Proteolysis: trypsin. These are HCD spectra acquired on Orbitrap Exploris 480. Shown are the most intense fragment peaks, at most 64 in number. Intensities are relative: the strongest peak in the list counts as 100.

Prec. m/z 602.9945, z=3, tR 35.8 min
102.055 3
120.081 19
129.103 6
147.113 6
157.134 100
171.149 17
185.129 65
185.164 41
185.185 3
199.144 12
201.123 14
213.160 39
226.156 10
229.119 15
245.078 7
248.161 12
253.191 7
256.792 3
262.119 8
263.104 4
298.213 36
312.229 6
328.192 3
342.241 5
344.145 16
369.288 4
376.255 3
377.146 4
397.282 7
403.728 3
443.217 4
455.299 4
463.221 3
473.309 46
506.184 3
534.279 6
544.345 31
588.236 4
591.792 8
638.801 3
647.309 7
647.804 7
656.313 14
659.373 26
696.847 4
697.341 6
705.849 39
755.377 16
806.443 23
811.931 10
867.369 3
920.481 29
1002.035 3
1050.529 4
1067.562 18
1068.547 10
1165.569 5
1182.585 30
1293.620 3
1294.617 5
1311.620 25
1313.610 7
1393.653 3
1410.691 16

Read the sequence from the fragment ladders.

The precursor is at m/z 602.9945, its charge is 3+, and its neutral mass is 1805.962 Da.

In the y series, reading runs from the C-terminus and begins at water plus a proton (19.018):
y1 147.113: +128.095 = K
y2 248.161: +101.048 = T
y3 376.255: +128.094 = K
y4 473.309: +97.054 = P
y5 544.345: +71.036 = A
y6 659.373: +115.028 = D
y7 806.443: +147.070 = F
y8 920.481: +114.038 = N
y9 1067.562: +147.081 = F
y10 1182.585: +115.023 = D
y11 1311.620: +129.035 = E
y12 1410.691: +99.071 = V
End of the y ladder to MH+: 396.28 = a stretch of undetermined residues

We read the b series from the N-terminus, starting from a proton (1.007):
b2 185.129: +184.122 = perhaps A + L/I (order unknown)
b3 298.213: +113.084 = L/I
b4 397.282: +99.069 = V

The steps fix {184.122}LVVEDFNFDAPKTK, where a mass stands for residues that they leave open. L = Leu or Ile.

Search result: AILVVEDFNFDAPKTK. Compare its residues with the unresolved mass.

184.122: AI, 184.121 by calculation
The whole peptide comes to 1805.956 Da, against 1805.962 measured.

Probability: 99%
Fragment assignments: 102.055: E immonium; 120.081: F immonium; 129.103: y1-H2O; 147.113: y1; 157.134: a2; 171.149: int VV-CO; 185.129: b2; 185.164: int LV-CO; 199.144: int VV; 201.123: int VE-CO; 213.160: int LV; 226.156: int PK; 229.119: int VE; 245.078: int ED; 248.161: y2; 262.119: int FN; 263.104: int DF; 298.213: b3; 312.229: int LVV; 344.145: int VED; 369.288: a4; 376.255: y3; 377.146: int DFN; 397.282: b4; 403.728: y7(2+); 443.217: int VVED; 455.299: y4-H2O; 473.309: y4; 534.279: y9(2+); 544.345: y5; 591.792: y10(2+); 647.309: y11-H2O(2+); 647.804: y11-NH3(2+); 656.313: y11(2+); 659.373: y6; 696.847: y12-H2O(2+); 697.341: y12-NH3(2+); 705.849: y12(2+); 755.377: y13(2+); 806.443: y7; 811.931: y14(2+); 920.481: y8; 1050.529: y9-NH3; 1067.562: y9; 1165.569: y10-NH3; 1182.585: y10; 1293.620: y11-H2O; 1294.617: y11-H2O iso1; 1311.620: y11; 1393.653: y12-NH3; 1410.691: y12